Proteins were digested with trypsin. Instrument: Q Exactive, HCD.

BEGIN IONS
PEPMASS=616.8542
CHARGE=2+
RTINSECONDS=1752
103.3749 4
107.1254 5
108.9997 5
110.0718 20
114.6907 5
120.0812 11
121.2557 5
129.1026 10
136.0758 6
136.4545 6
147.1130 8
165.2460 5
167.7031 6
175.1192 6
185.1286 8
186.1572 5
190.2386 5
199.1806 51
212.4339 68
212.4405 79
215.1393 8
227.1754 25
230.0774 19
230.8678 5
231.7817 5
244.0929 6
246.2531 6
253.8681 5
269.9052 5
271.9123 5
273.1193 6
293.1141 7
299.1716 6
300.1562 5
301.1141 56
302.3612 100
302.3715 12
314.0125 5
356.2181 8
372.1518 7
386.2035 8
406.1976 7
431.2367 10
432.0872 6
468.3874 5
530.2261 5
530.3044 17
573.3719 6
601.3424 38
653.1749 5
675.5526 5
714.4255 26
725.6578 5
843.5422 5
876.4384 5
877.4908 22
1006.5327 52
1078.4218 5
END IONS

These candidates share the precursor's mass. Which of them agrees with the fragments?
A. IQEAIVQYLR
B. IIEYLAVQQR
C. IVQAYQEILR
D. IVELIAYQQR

IIEYLAVQQR, labeled B.

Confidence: 0.99
Interpreted peaks: 175.1192 y1, 431.2367 y3, 530.3044 y4, 601.3424 y5, 714.4255 y6, 877.4908 y7, 1006.5327 y8, 227.1754 b2, 356.2181 b3, 199.1806 a2, 299.1716 internal AVQ, 406.1976 internal IEY, 136.0758 imm(Y)